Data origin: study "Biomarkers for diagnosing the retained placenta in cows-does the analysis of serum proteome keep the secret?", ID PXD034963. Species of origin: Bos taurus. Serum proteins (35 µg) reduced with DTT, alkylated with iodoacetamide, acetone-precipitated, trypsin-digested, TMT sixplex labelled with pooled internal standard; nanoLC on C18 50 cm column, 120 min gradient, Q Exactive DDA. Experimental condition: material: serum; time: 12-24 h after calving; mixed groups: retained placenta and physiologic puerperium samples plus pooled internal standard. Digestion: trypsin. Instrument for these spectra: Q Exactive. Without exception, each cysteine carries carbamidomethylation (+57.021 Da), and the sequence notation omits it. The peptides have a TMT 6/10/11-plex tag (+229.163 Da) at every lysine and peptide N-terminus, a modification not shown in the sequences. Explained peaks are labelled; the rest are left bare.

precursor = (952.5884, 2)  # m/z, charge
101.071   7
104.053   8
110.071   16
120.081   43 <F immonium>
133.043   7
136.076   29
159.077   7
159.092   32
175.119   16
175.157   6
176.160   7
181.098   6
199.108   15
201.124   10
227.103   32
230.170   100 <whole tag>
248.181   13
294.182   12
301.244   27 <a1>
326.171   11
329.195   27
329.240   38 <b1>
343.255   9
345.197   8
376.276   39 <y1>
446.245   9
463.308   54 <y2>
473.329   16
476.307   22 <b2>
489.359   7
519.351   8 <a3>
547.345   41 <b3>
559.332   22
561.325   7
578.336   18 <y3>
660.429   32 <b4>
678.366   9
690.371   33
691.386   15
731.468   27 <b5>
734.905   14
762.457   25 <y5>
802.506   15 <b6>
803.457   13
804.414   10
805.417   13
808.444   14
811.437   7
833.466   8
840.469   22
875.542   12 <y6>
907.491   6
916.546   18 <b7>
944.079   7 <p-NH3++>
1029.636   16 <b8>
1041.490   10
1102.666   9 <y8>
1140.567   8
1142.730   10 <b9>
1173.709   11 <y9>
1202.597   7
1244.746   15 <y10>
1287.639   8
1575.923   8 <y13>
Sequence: VFALAANLIAIDSK, confident
Elemental formula: C83[13C]8H152N18[15N]2O23
Monoisotopic mass: 1903.1548 Da
Backbone bonds with an ion: 12 of 13
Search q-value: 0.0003
Residues whose order the peaks leave open: A10-I11